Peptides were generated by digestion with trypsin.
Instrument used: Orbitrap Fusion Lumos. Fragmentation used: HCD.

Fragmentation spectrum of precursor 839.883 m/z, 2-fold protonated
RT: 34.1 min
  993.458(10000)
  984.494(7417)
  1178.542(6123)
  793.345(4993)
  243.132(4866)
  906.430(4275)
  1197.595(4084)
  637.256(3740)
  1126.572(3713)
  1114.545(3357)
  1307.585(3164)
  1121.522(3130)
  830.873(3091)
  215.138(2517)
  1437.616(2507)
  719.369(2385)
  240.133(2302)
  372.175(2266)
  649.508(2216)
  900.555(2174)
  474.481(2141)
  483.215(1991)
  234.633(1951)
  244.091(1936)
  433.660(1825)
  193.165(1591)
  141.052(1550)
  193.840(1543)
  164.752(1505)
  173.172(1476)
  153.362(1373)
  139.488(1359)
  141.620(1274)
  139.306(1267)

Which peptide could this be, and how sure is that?
LEEEGQSLK[Formyl]DEM[Oxidation]AR
Probability correct: 90%

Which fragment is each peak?
y8 = 993.458, y10 = 1178.542, y6 = 793.345, b2 = 243.132, y7 = 906.430, y5 = 637.256, y10-CH4SO = 1114.545, y11 = 1307.585, y9 = 1121.522, prec-H2O++ = 830.873, a2 = 215.138, b3 = 372.175

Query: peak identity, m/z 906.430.
m/z 906.430 corresponds to y7, i.e. the last 7 residues (LKDEMAR), charge 1+.

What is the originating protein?
Glial fibrillary acidic protein (GFAP, P14136), residues 331 to 344.

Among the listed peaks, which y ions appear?
y5, y6, y7, y8, y9, y10 and y11.